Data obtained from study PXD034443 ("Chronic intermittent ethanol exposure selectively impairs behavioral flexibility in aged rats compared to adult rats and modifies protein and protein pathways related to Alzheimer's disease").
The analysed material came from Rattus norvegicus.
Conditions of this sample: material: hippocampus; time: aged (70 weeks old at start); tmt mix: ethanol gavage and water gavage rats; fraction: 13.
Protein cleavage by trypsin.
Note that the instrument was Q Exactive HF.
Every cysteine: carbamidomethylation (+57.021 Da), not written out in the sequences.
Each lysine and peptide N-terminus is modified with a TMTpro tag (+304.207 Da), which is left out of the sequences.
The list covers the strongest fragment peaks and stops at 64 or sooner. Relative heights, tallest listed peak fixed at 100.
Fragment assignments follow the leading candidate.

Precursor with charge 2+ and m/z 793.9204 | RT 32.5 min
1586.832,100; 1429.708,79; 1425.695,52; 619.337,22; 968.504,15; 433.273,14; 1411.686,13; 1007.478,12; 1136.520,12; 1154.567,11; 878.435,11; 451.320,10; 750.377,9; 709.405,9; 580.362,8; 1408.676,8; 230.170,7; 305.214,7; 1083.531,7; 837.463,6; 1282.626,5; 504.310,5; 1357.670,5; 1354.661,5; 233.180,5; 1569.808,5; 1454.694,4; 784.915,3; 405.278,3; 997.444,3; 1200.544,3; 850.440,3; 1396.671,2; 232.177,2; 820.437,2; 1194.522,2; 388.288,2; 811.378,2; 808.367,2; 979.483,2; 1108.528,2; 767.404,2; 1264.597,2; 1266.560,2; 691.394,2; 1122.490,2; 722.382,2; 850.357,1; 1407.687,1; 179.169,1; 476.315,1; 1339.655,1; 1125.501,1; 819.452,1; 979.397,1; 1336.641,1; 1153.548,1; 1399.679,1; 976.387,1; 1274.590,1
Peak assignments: 305.214 intact tag, 405.278 a1, 433.273 b1, 451.320 y1, 476.315 a2, 504.310 b2, 580.362 y2, 619.337 b3, 691.394 y3-H2O, 709.405 y3, 722.382 a4, 750.377 b4, 784.915 prec-H2O 2+, 819.452 y4-H2O, 820.437 y4-NH3, 837.463 y4, 850.440 a5, 878.435 b5, 968.504 y5, 979.483 a6, 1007.478 b6, 1083.531 y6, 1108.528 a7, 1136.520 b7, 1154.567 y7, 1586.832 prec
Top hit: QADMQEEK (99%)
Modifications: only the fixed ones | Theoretical neutral mass: 1585.8267 Da | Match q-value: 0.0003 | Protein match: Aminopeptidase (Npepps, F1M9V7) | Location: 770-777 | Observed mass: 1585.826 Da